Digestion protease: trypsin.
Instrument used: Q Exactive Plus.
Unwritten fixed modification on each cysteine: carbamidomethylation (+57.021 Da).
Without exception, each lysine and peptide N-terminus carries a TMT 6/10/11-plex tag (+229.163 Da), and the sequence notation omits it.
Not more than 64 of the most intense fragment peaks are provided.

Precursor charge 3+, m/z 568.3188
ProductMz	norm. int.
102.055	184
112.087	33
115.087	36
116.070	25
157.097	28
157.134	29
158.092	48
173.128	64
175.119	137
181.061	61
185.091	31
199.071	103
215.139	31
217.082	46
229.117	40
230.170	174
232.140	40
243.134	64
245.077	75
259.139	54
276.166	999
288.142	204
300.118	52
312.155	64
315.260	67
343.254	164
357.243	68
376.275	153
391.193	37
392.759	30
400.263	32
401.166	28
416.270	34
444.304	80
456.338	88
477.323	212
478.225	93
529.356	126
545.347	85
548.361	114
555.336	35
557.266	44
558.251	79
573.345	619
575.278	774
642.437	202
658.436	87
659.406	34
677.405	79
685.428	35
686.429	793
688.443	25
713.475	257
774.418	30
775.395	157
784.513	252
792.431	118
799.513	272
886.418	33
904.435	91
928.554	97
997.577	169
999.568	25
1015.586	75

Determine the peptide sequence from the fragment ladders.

For precursor m/z 568.3188 and charge 3+: neutral mass 1701.935 Da.

With water plus a proton (19.018) as the starting point, the y ladder from the C-terminus reads:
y1 175.119: +156.101 = R
y2 276.166: +101.047 = T
y3 391.193: +115.027 = D
y4 478.225: +87.032 = S
y5 575.278: +97.053 = P
y7 775.395: +200.117 = possibly L/I + S, or T + V
y8 904.435: +129.040 = E
From the last y ion up to MH+: 798.51 = an unread stretch

From a start of one proton (1.007), the b ions read from the N-terminal end:
b1 343.254: +342.247 = L/I with the terminal +229.16
b2 444.304: +101.050 = T
b3 573.345: +129.041 = E
b4 686.429: +113.084 = L/I
b5 799.513: +113.084 = L/I
b6 928.554: +129.041 = E
b7 1015.586: +87.032 = S

b 1015.586 plus y 575.278 differs from the neutral mass plus two protons by 113.09 = L/I

The matched sequence, ITELLESLPSDTR, has a theoretical mass of 1701.935 Da. Caveat: nothing in these steps tells L from I.

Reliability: 99%
Fragment ions: 102.055 immonium E | 112.087 immonium R-NH3 | 157.097 internal-PS-CO | 158.092 y1-NH3 | 175.119 y1 | 185.091 internal-PS | 199.071 internal-ES-H2O | 215.139 internal-EL-CO | 217.082 internal-ES | 230.170 tag ion | 243.134 internal-EL | 259.139 y2-NH3 | 276.166 y2 | 288.142 y5^2 | 300.118 internal-PSD | 315.260 a1 | 343.254 b1 | 391.193 y3 | 401.166 internal-PSDT | 444.304 b2 | 478.225 y4 | 545.347 a3 | 555.336 b3-H2O | 557.266 y5-H2O | 558.251 y5-NH3 | 573.345 b3 | 575.278 y5 | 658.436 a4 | 686.429 b4 | 775.395 y7 | 799.513 b5 | 886.418 y8-H2O | 904.435 y8 | 928.554 b6 | 997.577 b7-H2O | 1015.586 b7